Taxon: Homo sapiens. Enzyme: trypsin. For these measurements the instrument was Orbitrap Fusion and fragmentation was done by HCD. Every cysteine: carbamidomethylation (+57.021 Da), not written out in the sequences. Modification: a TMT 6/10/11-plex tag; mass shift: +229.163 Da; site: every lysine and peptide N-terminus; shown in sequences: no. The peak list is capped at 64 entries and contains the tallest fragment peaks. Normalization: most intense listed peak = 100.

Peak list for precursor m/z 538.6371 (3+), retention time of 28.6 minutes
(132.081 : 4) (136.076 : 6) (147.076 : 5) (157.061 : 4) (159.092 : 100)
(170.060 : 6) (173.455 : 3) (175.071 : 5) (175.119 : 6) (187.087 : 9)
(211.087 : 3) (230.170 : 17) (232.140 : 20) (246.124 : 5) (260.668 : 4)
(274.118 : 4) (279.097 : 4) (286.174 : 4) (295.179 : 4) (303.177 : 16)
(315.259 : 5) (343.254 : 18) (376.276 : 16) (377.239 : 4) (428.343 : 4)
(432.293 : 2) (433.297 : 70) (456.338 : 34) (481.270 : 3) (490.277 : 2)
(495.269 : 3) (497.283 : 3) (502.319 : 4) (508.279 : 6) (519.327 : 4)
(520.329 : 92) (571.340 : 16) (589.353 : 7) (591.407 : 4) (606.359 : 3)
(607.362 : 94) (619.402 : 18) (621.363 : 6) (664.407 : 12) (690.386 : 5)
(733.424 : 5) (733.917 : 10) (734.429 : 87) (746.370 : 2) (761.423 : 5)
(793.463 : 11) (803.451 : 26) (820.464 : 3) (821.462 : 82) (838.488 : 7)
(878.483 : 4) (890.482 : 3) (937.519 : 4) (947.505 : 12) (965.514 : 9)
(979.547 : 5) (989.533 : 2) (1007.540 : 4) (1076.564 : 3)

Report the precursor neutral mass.
Take the m/z, subtract 1.00728, multiply what remains by 3, and you get 1612.889 Da.

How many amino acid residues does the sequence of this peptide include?
Number of residues: 10.

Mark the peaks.
136.076 (imm. Y), 147.076 (internal SS-CO), 157.061 (internal SS-H2O), 159.092 (imm. W), 175.071 (internal SS), 230.170 (intact tag), 246.124 (internal SW-CO), 260.668 (y3++), 274.118 (internal SW), 279.097 (internal YD), 295.179 (y4-H2O++), 315.259 (a1+), 343.254 (b1+), 376.276 (y1+), 428.343 (a2+), 433.297 (y2+), 456.338 (b2+), 502.319 (y3-H2O+), 520.329 (y3+), 589.353 (y4-H2O+), 591.407 (a3+), 607.362 (y4+), 619.402 (b3+), 734.429 (b4+), 793.463 (a5+), 803.451 (b5-H2O+), 821.462 (b5+), 979.547 (a6+), 989.533 (b6-H2O+), 1007.540 (b6+), 1076.564 (b7-H2O+)

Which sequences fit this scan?
1. LIYDSWSSGK (99%)

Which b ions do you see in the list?
b1, b2, b3, b4, b5 and b6.

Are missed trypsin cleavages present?
No missed sites.